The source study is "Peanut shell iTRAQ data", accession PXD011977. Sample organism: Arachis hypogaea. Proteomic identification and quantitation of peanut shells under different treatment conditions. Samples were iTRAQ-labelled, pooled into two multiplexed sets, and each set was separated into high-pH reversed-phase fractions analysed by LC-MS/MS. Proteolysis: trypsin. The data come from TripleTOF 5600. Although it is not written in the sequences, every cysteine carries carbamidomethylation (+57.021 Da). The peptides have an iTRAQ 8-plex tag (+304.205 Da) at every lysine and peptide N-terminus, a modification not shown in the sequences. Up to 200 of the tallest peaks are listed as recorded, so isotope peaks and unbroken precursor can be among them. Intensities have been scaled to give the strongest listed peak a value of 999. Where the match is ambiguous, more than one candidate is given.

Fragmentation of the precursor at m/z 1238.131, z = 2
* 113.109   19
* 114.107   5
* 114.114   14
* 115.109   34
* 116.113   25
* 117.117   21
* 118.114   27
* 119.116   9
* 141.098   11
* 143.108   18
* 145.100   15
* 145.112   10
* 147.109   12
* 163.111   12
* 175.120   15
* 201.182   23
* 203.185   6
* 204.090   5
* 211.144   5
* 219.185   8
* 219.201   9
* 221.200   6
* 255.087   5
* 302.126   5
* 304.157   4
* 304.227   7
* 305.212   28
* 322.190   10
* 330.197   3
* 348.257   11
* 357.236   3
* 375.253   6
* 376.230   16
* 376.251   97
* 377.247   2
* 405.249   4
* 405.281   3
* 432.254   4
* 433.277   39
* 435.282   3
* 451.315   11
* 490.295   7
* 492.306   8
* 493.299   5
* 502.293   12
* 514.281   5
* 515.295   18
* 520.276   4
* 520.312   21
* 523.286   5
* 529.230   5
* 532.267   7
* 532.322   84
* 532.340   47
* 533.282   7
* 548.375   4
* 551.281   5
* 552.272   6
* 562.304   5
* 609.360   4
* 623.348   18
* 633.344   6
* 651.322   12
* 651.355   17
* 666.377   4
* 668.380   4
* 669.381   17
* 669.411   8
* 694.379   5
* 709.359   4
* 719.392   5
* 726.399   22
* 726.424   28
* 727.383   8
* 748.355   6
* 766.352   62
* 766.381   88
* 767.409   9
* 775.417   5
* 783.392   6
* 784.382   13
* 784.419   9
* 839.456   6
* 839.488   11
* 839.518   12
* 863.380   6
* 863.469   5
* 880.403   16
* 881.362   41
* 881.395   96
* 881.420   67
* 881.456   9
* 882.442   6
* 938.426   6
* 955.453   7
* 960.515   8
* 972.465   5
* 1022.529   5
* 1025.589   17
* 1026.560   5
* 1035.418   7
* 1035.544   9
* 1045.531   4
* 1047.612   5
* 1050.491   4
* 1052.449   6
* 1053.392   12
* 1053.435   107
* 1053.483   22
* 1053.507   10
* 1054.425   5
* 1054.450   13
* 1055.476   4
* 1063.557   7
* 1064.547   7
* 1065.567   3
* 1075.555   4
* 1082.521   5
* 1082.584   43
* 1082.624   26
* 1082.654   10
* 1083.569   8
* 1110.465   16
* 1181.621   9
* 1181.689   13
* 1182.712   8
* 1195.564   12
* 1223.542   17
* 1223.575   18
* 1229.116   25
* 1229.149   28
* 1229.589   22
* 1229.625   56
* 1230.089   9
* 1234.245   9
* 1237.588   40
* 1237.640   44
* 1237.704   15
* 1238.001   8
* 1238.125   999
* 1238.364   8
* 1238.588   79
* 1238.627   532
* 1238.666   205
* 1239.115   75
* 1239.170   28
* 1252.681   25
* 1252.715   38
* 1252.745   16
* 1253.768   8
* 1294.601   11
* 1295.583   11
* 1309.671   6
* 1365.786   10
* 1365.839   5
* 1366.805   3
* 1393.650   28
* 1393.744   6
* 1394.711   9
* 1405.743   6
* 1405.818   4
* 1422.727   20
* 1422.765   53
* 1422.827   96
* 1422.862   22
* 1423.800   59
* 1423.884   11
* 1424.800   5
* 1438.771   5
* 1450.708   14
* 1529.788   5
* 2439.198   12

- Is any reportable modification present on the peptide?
  Yes. To report: deamidation on N6.

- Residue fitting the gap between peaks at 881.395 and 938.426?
  The separation is 57.031, consistent with glycine (G) at residue mass 57.021.

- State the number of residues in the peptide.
  Residue count: 21.

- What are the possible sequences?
  AGSMDN[Deamidated]GDGIAVGWLGHPIFR [very high]

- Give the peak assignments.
  1238.125 is p 2+ | 1238.627 is p 2+ 13C | 1053.435 is b8 | 376.251 is b1 | 1422.827 is y13 | 881.395 is b6 | 766.381 is b5 | 532.322 is y4 | 1229.625 is p-NH3 2+ | 1082.584 is y9 | 433.277 is b2 | 115.109 is tag reporter | 305.212 is whole tag | 1393.650 is b12 | 118.114 is tag reporter | 116.113 is tag reporter | 1252.681 is y11 | 1229.116 is p-H2O 2+ | 726.399 is y6 | 520.312 is b3 | 117.117 is tag reporter | 113.109 is tag reporter | 623.348 is a4 | 515.295 is y4-NH3 | 651.355 is b4 | 669.381 is y5 | 1025.589 is y8 | 1223.542 is b10 | 1110.465 is b9 | 175.120 is y1 | 1450.708 is b13 | 114.114 is tag reporter | 1195.564 is a10 | 502.293 is b3-H2O | 348.257 is a1 | 1294.601 is b11 | 839.488 is y7 | 1365.786 is y12 | 322.190 is y2 | 119.116 is tag reporter | 492.306 is a3 | 1035.418 is b8-H2O | 938.426 is b7 | 633.344 is b4-H2O | 748.355 is b5-H2O | 863.380 is b6-H2O | 114.107 is tag reporter | 211.144 is internal PI | 972.465 is b17 2+ | 1050.491 is y20 2+ | 405.281 is a2 | 1065.567 is y9-NH3